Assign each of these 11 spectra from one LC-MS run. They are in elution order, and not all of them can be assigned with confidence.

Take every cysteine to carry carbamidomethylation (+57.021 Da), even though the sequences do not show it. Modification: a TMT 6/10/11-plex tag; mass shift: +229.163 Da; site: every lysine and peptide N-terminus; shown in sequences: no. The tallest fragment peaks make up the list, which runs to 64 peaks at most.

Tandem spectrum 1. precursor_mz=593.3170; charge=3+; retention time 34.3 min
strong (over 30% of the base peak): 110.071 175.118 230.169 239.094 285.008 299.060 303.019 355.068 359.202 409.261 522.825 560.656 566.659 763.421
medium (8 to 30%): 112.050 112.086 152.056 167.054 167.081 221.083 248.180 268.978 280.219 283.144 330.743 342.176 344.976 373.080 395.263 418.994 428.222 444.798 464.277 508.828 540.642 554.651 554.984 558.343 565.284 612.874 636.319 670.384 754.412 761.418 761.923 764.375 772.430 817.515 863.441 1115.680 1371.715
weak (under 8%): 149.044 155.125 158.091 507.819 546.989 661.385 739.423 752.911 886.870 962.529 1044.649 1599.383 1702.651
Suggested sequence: KTEVQAHS[+79.9663]PSR
Match probability: 99%
Elemental formula: C67[13C]8H127N20[15N]2O25P
Mass error: +0.1 ppm
Species: Homo sapiens
Assigned peaks: 110.071 immonium H, 112.086 immonium R-NH3, 158.091 y1-NH3, 175.118 y1, 230.169 tag ion, 283.144 y5-H3PO4++, 342.176 y3-NH3, 359.202 y3, 409.261 b3++, 428.222 y4-H3PO4, 522.825 b5++, 558.343 b6++, 560.656 precursor-H3PO4+++, 565.284 y5-H3PO4, 636.319 y6-H3PO4, 661.385 b8-H3PO4++, 764.375 y7-H3PO4, 817.515 b3, 863.441 y8-H3PO4, 1044.649 b5, 1115.680 b6

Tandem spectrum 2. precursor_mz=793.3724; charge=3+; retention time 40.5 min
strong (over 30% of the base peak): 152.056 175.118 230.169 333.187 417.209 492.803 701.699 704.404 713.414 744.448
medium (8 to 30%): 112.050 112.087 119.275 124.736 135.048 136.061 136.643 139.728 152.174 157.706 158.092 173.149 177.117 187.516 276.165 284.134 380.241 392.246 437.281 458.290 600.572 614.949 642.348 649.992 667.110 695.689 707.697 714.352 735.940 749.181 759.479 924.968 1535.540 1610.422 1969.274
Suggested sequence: none found

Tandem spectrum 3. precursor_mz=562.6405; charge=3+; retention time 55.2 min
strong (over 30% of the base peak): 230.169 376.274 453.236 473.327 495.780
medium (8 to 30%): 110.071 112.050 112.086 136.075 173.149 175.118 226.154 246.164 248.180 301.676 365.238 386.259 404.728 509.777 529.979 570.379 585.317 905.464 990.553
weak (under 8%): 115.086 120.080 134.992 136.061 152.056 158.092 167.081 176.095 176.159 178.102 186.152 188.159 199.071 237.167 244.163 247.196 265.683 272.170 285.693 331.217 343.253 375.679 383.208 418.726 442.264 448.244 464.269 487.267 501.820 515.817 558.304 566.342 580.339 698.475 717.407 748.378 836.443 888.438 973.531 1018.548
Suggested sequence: TRDYAS[+79.9663]LPPK
Match probability: 99%
Elemental formula: C67[13C]8H123N16[15N]2O23P
Mass error: +2.5 ppm
Species: Homo sapiens
Assigned peaks: 112.086 immonium R-NH3, 136.075 immonium Y, 230.169 tag ion, 237.167 y2++, 244.163 b2++, 285.693 y3++, 301.676 b3++, 331.217 b1, 376.274 y1, 383.208 b4++, 418.726 b5++, 453.236 b6-H3PO4++, 473.327 y2, 509.777 b7-H3PO4++, 529.979 precursor-H3PO4+++, 558.304 b8-H3PO4++, 570.379 y3, 585.317 b3-NH3, 748.378 b4-NH3, 836.443 b5, 905.464 b6-H3PO4, 1018.548 b7-H3PO4

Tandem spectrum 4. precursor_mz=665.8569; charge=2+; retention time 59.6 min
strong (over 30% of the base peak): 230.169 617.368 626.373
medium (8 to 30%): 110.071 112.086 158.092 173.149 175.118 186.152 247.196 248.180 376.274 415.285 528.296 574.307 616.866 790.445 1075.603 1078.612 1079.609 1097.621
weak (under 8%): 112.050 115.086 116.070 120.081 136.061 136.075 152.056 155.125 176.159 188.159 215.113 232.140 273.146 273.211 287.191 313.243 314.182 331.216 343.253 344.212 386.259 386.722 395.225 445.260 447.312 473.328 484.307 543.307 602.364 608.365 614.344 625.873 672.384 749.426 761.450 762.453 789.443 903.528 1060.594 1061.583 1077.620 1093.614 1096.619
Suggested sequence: no peptide assigned

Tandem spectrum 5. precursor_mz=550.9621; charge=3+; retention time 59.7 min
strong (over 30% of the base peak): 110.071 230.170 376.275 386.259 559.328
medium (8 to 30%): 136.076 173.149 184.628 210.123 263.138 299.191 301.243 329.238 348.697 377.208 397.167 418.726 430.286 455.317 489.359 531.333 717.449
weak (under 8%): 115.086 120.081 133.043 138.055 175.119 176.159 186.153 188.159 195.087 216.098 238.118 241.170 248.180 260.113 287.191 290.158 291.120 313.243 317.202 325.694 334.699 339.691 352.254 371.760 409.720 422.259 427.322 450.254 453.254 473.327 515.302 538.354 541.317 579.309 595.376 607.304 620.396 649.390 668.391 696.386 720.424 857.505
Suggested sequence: not identified

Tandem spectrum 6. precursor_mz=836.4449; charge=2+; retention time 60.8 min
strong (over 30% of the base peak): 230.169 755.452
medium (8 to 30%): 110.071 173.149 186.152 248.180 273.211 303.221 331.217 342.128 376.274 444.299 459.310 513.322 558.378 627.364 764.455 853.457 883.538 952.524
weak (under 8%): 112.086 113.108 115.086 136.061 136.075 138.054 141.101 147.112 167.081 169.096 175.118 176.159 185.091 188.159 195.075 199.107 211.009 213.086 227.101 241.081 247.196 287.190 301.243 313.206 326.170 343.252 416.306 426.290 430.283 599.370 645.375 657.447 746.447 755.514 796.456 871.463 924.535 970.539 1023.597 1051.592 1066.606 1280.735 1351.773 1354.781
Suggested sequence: unidentified

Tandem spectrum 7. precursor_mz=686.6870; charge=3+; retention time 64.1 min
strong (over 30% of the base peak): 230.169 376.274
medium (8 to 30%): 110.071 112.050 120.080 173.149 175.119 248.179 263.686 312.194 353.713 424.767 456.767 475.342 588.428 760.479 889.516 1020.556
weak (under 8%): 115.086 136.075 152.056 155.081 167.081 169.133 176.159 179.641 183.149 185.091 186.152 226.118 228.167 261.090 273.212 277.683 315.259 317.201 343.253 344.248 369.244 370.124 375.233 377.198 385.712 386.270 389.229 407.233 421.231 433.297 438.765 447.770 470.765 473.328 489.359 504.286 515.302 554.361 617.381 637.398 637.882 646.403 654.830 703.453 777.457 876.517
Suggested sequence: RPAS[+79.9663]M[+15.9949]AVMEGDLVK
Match probability: 99%
Elemental formula: C79[13C]8H151N20[15N]2O28PS2
Mass error: -3.1 ppm
Species: Homo sapiens
Assigned peaks: 230.169 tag ion, 277.683 b3++, 312.194 b4-H3PO4++, 376.274 y1, 385.712 b5-H3PO4++, 386.270 b1, 421.231 b6-H3PO4++, 470.765 b7-H3PO4++, 475.342 y2, 554.361 b3, 588.428 y3, 703.453 y4, 760.479 y5, 889.516 y6, 1020.556 y7

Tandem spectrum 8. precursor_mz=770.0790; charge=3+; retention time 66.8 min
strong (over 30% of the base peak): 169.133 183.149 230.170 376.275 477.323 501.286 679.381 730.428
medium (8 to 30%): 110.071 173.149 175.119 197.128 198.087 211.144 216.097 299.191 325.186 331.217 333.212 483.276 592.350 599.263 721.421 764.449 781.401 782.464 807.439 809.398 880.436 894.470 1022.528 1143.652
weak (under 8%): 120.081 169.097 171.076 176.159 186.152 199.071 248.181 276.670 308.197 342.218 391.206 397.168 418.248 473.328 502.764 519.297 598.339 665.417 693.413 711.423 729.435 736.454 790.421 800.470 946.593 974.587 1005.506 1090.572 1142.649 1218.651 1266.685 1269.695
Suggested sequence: TST[+79.9663]PLAPLPVQSQSDTK
Match probability: 95%
Elemental formula: C92[13C]8H169N22[15N]2O35P
Mass error: +1.0 ppm
Species: Homo sapiens
Assigned peaks: 169.097 internal AP, 169.133 internal PV-CO, 183.149 internal PL-CO, 197.128 internal PV, 198.087 internal QS-H2O, 211.144 internal PL, 216.097 internal QS, 230.170 tag ion, 308.197 internal PLP, 325.186 internal PVQ, 331.217 b1, 376.275 y1, 418.248 b2, 477.323 y2, 501.286 b3-H3PO4, 502.764 y7-H2O++, 592.350 y3, 598.339 b4-H3PO4, 599.263 b3, 679.381 y4, 711.423 b5-H3PO4, 781.401 a5, 782.464 b6-H3PO4, 790.421 y5-NH3, 807.439 y5, 809.398 b5, 880.436 b6, 894.470 y6, 1005.506 y7-NH3, 1022.528 y7, 1090.572 b8, 1218.651 y9

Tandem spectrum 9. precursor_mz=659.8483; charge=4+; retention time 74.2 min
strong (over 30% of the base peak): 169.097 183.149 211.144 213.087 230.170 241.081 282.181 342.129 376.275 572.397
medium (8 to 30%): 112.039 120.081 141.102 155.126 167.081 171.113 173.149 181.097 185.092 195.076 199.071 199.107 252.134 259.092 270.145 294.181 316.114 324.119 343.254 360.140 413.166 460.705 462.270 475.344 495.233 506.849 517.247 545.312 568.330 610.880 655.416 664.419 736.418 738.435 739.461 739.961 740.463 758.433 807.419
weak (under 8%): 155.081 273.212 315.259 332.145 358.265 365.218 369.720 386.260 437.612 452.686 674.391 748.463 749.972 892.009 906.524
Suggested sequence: no confident match

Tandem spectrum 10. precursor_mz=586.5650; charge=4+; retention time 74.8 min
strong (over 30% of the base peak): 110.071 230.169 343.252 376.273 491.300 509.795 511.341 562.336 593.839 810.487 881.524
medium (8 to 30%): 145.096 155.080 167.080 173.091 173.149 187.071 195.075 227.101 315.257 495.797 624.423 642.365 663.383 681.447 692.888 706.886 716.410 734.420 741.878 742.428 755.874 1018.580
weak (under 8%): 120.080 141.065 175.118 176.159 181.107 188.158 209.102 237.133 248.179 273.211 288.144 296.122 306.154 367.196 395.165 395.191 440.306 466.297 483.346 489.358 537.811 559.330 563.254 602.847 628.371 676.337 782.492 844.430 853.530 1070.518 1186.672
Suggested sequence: LPALGEAHVS[+79.9663]PEVATADK
Match probability: 99%
Elemental formula: C95[13C]8H170N23[15N]2O34P
Mass error: +0.9 ppm
Species: Homo sapiens
Assigned peaks: 110.071 immonium H, 145.096 internal AT-CO, 155.080 internal AT-H2O, 173.091 internal AT, 181.107 internal AH-CO, 187.071 internal GE, 209.102 internal AH, 227.101 internal PE, 230.169 tag ion, 237.133 internal HV, 315.257 a1, 343.252 b1, 376.273 y1, 395.165 internal GEAH, 440.306 b2, 483.346 a3, 491.300 y2, 509.795 b8++, 511.341 b3, 559.330 b9++, 562.336 y3, 593.839 b10-H3PO4++, 624.423 b4, 642.365 b11-H3PO4++, 663.383 y4, 681.447 b5, 706.886 b12-H3PO4++, 716.410 y5-H2O, 734.420 y5, 755.874 b12++, 782.492 a6, 810.487 b6, 853.530 a7, 881.524 b7, 1018.580 b8, 1186.672 b10-H3PO4

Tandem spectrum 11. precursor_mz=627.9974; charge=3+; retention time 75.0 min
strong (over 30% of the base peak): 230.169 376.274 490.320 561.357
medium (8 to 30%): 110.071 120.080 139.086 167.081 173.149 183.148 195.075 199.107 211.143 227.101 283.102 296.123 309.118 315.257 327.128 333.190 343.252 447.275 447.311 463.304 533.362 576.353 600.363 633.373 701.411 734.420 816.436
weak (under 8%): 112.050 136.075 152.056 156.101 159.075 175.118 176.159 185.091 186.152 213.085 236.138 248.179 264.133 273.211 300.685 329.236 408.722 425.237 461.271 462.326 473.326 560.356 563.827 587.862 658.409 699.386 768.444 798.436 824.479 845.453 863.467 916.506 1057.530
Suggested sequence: LFAPPS[+79.9663]PETGEAK
Match probability: 99%
Elemental formula: C77[13C]8H135N16[15N]2O27P
Mass error: +0.7 ppm
Species: Homo sapiens
Assigned peaks: 120.080 immonium F, 159.075 internal TG, 199.107 internal PE-CO, 227.101 internal PE, 230.169 tag ion, 315.257 a1, 343.252 b1, 376.274 y1, 447.311 y2, 462.326 a2, 490.320 b2, 533.362 a3, 561.357 b3, 576.353 y3, 633.373 y4, 658.409 b4, 734.420 y5, 824.479 b6-H3PO4, 845.453 y6-H2O, 863.467 y6

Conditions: Sample origin: Homo sapiens. Protease for the digest: trypsin. Measurements were performed with Q Exactive as the instrument.